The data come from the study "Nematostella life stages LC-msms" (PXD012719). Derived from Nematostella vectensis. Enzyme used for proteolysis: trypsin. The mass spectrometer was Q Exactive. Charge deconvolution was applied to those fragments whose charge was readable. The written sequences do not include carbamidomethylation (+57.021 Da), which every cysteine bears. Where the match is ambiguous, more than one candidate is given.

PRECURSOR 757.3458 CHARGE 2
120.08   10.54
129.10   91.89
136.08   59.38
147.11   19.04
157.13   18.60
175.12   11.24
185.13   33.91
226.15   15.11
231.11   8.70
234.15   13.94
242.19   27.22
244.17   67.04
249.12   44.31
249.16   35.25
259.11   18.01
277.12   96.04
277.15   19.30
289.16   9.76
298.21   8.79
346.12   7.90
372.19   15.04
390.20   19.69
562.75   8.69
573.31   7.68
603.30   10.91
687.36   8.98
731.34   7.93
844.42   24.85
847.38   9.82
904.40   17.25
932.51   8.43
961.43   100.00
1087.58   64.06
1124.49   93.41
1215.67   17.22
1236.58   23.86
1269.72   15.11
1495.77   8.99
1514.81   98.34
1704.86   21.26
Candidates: {"EFIYGGCNGNLNR": 0.99}
Modified residues: only the fixed ones
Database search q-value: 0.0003
Source protein: BPTI/Kunitz inhibitor domain-containing protein (NEMVEDRAFT_v1g102600, A7S322)
Species: Nematostella vectensis
Precursor neutral mass: 1512.677 Da
Order not shown by the fragments: E1-F2, G9-L11
Fragment annotation: [(175.12, "y1"), (289.16, "y2"), (573.31, "y5"), (687.36, "y6"), (847.38, "y7"), (904.40, "y8"), (961.43, "y9"), (1124.49, "y10"), (562.75, "y10^2+"), (277.12, "b2"), (390.20, "b3"), (259.11, "b2-H2O"), (372.19, "b3-H2O"), (249.12, "a2"), (249.16, "internal IY-CO"), (277.15, "internal IY"), (120.08, "imm F"), (136.08, "imm Y")]